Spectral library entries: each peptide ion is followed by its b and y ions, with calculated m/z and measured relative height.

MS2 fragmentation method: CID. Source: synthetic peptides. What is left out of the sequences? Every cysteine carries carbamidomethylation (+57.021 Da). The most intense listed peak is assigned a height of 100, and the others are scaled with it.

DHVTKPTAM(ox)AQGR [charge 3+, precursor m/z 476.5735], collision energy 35
```
	175.119	4.0 y1
	180.603	1.0 y3 2+
	227.108	1.5 b4 2+
	232.140	2.9 y2
	253.093	24.6 b2
	289.639	2.7 y5 2+
	325.158	2.5 y6 2+
	352.162	12.0 b3
	360.199	6.4 y3
	375.682	1.2 y7 2+
	390.206	0.6 b7 2+
	424.208	8.2 y8 2+
	425.725	9.0 b8 2+
	431.236	12.7 y4
	453.209	9.5 b4
	488.256	7.5 y9 2+
	538.779	47.2 y10 2+
	578.271	10.0 y5
	581.304	2.5 b5
	588.314	100.0 y11 2+
	627.301	2.2 b12 2+
	649.309	3.1 y6
	656.843	0.9 y12 2+
	678.357	0.2 b6
	750.356	0.3 y7
	779.405	0.4 b7
	847.409	16.3 y8
	850.442	0.3 b8
	1068.514	0.3 b10
```

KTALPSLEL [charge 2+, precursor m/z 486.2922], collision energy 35
```
	230.150	2.0 b2
	256.166	0.3 b5 2+
	261.145	10.5 y2
	301.187	3.5 b3
	356.224	3.1 b7 2+
	374.229	2.8 y3
	414.271	100.0 b4
	420.745	50.2 b8 2+
	461.261	4.0 y4
	511.324	3.9 b5
	558.313	92.8 y5
	598.356	6.3 b6
	671.397	5.8 y6
	711.440	43.8 b7
	742.435	1.7 y7
	840.483	84.7 b8
	843.482	2.5 y8
```

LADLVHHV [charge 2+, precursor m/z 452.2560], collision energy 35
```
	185.128	32.0 b2
	246.140	0.2 y4 2+
	255.145	18.5 y2
	300.155	41.4 b3
	302.682	3.5 y5 2+
	325.187	0.3 b6 2+
	360.195	76.8 y6 2+
	392.204	44.5 y3
	393.716	28.9 b7 2+
	395.714	48.3 y7 2+
	413.239	16.3 b4
	491.272	49.9 y4
	512.308	13.2 b5
	604.357	25.9 y5
	649.367	8.8 b6
	719.383	100.0 y6
	786.426	7.4 b7
	790.421	15.6 y7
```